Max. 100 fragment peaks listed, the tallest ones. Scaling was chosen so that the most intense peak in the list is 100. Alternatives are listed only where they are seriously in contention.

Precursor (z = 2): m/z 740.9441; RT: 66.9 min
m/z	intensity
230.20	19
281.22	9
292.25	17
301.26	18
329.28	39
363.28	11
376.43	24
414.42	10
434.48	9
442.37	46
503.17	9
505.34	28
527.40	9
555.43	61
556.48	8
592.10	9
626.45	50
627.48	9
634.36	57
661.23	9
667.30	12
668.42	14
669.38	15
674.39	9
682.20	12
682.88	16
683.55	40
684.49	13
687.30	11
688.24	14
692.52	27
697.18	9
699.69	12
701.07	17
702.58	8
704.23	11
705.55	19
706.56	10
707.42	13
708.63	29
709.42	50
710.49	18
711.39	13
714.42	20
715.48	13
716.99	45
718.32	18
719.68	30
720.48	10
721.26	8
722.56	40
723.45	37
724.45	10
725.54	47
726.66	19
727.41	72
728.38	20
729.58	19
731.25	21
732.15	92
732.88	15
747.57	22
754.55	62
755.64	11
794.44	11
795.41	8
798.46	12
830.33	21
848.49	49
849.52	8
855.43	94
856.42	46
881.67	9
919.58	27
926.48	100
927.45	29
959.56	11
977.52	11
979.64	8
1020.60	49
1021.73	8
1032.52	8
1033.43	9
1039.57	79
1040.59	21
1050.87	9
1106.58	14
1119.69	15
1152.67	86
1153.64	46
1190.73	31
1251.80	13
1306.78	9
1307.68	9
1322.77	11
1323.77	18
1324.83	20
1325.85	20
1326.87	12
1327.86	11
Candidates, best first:
1. (+229.16)-VLLAGAPQAQQR [99%]
Modified residues: a TMT 6/10/11-plex tag on the N-terminus; Molecular formula: C62[13C]4H114N19[15N]O18; Theoretical neutral mass: 1479.8725 Da; Precursor error: +0.8 ppm; Share of listed intensity explained: 45%; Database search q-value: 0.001; Organism: Homo sapiens; Stretches of unproven order: P7-Q8, A9-Q11
Interpreted peaks:
301.26 → a1+
329.28 → b1+
414.42 → a2+
442.37 → b2+
527.40 → a3+
555.43 → b3+
556.48 → b3+ 13C
626.45 → b4+
627.48 → b4+ 13C
683.55 → b5+
684.49 → b5+ 13C
727.41 → y6+
728.38 → y6+ 13C
732.15 → p-H2O++
754.55 → b6+
755.64 → b6+ 13C
798.46 → y7+
855.43 → y8+
856.42 → y8+ 13C
926.48 → y9+
927.45 → y9+ 13C
979.64 → b8+
1039.57 → y10+
1040.59 → y10+ 13C
1152.67 → y11+
1153.64 → y11+ 13C
1306.78 → b11+
1307.68 → b11+ 13C

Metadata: The origin of the sample is Homo sapiens. Sample conditions: material: GFP-trap pulldown from cultured cells; treatment: GFP-trap pull-down; method: TMT 10plex, high-pH fractionated, SPS-MS3, Proteome Discoverer result file. The sample was digested using trypsin. Fragmentation technique: CID. Expect fragment mass errors of up to 0.5 m/z.